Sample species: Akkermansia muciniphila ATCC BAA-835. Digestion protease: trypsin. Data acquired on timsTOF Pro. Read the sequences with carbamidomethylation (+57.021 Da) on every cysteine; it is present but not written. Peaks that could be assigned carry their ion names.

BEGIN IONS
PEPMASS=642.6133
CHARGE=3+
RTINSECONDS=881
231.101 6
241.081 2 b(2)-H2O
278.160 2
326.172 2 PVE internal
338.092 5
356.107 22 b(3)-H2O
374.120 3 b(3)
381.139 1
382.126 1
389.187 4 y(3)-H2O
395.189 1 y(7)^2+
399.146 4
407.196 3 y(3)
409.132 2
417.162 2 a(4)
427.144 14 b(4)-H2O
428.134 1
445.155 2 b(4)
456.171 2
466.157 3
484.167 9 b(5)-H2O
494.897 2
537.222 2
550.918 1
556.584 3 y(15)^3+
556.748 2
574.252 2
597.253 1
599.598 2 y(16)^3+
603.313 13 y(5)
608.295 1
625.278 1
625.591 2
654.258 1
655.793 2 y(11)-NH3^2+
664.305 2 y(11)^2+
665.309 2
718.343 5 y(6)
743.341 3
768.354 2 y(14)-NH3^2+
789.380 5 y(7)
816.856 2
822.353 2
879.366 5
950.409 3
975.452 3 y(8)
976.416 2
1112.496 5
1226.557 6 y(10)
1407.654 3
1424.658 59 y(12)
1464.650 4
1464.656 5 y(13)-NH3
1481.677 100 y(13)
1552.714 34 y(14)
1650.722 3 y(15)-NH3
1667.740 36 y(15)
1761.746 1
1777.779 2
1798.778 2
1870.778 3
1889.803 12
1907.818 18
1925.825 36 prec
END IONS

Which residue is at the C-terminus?
Lysine (K).

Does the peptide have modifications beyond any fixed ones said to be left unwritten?
None to report.

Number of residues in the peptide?
It contains 17 residues.

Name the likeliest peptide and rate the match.
EEDAGPTNHWADPVEMK, probability 0.99